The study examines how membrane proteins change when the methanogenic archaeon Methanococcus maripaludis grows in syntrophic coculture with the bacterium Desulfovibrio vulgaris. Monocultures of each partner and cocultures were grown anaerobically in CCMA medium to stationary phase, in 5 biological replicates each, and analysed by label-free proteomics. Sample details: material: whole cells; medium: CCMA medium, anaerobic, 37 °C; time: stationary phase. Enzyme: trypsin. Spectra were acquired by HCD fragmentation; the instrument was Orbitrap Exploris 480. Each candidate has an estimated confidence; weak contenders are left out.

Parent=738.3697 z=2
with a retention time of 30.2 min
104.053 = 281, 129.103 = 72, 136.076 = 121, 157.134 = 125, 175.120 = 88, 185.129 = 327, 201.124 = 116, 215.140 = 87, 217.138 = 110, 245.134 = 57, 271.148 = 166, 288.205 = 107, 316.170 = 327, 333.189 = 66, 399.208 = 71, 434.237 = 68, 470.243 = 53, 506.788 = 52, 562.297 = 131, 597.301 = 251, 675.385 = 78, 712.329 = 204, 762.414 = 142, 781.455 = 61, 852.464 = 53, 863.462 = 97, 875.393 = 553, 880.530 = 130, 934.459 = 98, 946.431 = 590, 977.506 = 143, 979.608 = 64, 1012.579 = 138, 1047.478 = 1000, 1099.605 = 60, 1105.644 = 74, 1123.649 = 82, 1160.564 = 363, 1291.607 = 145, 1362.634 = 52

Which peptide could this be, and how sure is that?
LAMLTAYDYTSAR, almost certain, 99%

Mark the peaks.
{"imm M": 104.053, "imm Y": 136.076, "a2": 157.134, "y1": 175.120, "b2": 185.129, "internal LT": 215.140, "internal ML-CO": 217.138, "internal ML": 245.134, "b3": 316.170, "y3": 333.189, "y4": 434.237, "y5": 597.301, "y6": 712.329, "y7": 875.393, "y8": 946.431, "y9": 1047.478, "y10": 1160.564, "y11": 1291.607, "y12": 1362.634}
Probable co-eluting peptide: DILSRPVVVGSLNTSITQASR (3+), giving y5 562.297, y6 675.385, y7 762.414, b7 781.455, y8 863.462, b8 880.530, y9 977.506, b11 1123.649